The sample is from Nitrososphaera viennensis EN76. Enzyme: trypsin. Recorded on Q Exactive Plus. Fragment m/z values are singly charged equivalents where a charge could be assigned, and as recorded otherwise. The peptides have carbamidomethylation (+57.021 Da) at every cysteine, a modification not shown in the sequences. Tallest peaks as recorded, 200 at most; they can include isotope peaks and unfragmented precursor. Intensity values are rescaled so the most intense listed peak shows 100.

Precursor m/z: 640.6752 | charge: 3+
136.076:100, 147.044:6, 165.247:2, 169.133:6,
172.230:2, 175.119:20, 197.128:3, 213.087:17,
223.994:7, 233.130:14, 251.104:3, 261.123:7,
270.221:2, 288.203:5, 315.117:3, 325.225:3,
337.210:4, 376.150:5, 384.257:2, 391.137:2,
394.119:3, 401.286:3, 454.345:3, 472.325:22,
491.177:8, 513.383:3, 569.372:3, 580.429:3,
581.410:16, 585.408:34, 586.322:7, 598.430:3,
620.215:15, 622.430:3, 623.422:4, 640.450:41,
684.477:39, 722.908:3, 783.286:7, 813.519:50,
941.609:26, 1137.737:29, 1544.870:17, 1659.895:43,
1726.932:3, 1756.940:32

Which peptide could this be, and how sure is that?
{"YPDYDEPVKEVIAIIR": "high"}

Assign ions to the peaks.
mz,ion
136.076,immonium Y
813.519,y7+
1659.895,y14+
684.477,y6+
585.408,y5+
1756.940,y15+
1137.737,y10+
941.609,y8+
472.325,y4+
175.119,y1+
213.087,int PD
1544.870,y13+
233.130,a2+
491.177,int PDYD
261.123,b2+
783.286,b6+
586.322,y15+++
169.133,int PV-CO
376.150,b3+
288.203,y2+
401.286,y3+
569.372,y10++
325.225,int PVK
197.128,int PV
384.257,y3-NH3+